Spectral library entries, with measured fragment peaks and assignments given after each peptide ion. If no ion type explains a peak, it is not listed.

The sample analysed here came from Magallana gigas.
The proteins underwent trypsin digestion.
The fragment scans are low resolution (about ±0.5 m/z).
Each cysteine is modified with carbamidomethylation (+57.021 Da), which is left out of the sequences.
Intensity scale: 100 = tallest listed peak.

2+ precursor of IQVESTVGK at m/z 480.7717
m/z 719.39 intensidad 100 "y(7)", m/z 242.16 intensidad 32 "b(2)", m/z 720.36 intensidad 31 "y(7) M+1", m/z 620.33 intensidad 19 "y(6)",
m/z 341.29 intensidad 9 "b(3)", m/z 471.53 intensidad 8 "precursor-18^2", m/z 225.11 intensidad 8 "b(2)-17", m/z 424.28 intensidad 7 "y(8)^2",
m/z 621.32 intensidad 6 "y(6) M+1", m/z 491.29 intensidad 5 "y(5)", m/z 847.51 intensidad 3 "y(8)", m/z 470.16 intensidad 2 "b(4)",
m/z 529.31 intensidad 2 "a(5)", m/z 830.42 intensidad 2 "y(8)-17", m/z 848.64 intensidad 2 "y(8) M+1", m/z 492.31 intensidad 1 "y(5) M+1"
Match probability: 99%

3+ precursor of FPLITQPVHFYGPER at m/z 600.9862
m/z 779.16 intensidad 100 "y(13)^2", m/z 666.04 intensidad 83 "y(11)^2", m/z 722.61 intensidad 74 "y(12)^2", m/z 827.67 intensidad 21 "y(14)^2",
m/z 517.46 intensidad 18 "b(9)^2", m/z 768.43 intensidad 13 "y(6)", m/z 453.45 intensidad 12 "y(7)^2", m/z 621.33 intensidad 12 "y(5)",
m/z 700.53 intensidad 8 "b(6)", m/z 443.43 intensidad 8 "a(4)", m/z 358.28 intensidad 8 "b(3)", m/z 471.33 intensidad 8 "b(4)",
m/z 905.51 intensidad 7 "y(7)", m/z 245.18 intensidad 7 "b(2)", m/z 1101.56 intensidad 7 "y(9)", m/z 458.27 intensidad 7 "y(4)"
Match probability: 99%

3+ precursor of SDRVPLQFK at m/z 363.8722
m/z 422.40 intensidad 100 "y(3)", m/z 229.16 intensidad 35 "b(4)^2", m/z 316.86 intensidad 29 "y(5)^2", m/z 334.86 intensidad 17 "b(6)^2",
m/z 458.23 intensidad 14 "b(4)", m/z 278.30 intensidad 10 "b(5)^2", m/z 632.35 intensidad 9 "y(5)", m/z 444.43 intensidad 9 "y(7)^2",
m/z 535.32 intensidad 5 "y(4)", m/z 423.47 intensidad 4 "y(3) M+1", m/z 459.30 intensidad 3 "b(4) M+1", m/z 120.16 intensidad 3 "Imm-F"
Match probability: 99%

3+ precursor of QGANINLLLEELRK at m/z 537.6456
m/z 531.71 intensidad 100 "precursor-18^3", m/z 564.44 intensidad 23 "y(9)^2", m/z 621.05 intensidad 12 "y(10)^2", m/z 467.23 intensidad 6 "b(5)-17",
m/z 713.57 intensidad 4 "y(12)^2", m/z 507.49 intensidad 4 "y(8)^2", m/z 674.40 intensidad 3 "y(5)", m/z 450.85 intensidad 3 "y(7)^2",
m/z 787.47 intensidad 3 "y(6)", m/z 354.16 intensidad 2 "b(4)-17", m/z 675.33 intensidad 2 "y(5) M+1", m/z 468.24 intensidad 2 "b(5)-17 M+1"
Match probability: 99%

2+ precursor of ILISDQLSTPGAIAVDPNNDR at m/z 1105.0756
m/z 1238.58 intensidad 100 "y(12)", m/z 615.29 intensidad 71 "y(5)", m/z 1239.59 intensidad 55 "y(12) M+1", m/z 900.43 intensidad 47 "y(8)",
m/z 730.34 intensidad 47 "y(6)", m/z 953.54 intensidad 33 "b(9)-18", m/z 971.50 intensidad 28 "b(9)", m/z 1426.65 intensidad 24 "y(14)",
m/z 1339.65 intensidad 20 "y(13)", m/z 1309.73 intensidad 20 "b(13)", m/z 1479.79 intensidad 19 "b(15)", m/z 901.41 intensidad 18 "y(8) M+1",
m/z 935.55 intensidad 18 "y(18)^2", m/z 870.57 intensidad 14 "b(8)", m/z 1594.88 intensidad 14 "b(16)", m/z 616.29 intensidad 14 "y(5) M+1",
m/z 1461.84 intensidad 13 "b(15)-18", m/z 1480.85 intensidad 13 "b(15) M+1", m/z 1340.62 intensidad 12 "y(13) M+1", m/z 829.26 intensidad 12 "y(7)",
m/z 1427.73 intensidad 11 "y(14) M+1", m/z 783.45 intensidad 11 "b(7)", m/z 972.50 intensidad 10 "b(9) M+1", m/z 1196.72 intensidad 10 "b(12)",
m/z 1013.43 intensidad 9 "y(9)", m/z 1310.66 intensidad 8 "b(13) M+1", m/z 1595.88 intensidad 8 "b(16) M+1", m/z 1462.97 intensidad 7 "b(15)-18 M+1",
m/z 731.29 intensidad 7 "y(6) M+1", m/z 1291.70 intensidad 7 "b(13)-18", m/z 1014.42 intensidad 7 "y(9) M+1", m/z 852.63 intensidad 6 "b(8)-18",
m/z 1178.61 intensidad 6 "b(12)-18"
Match probability: 99%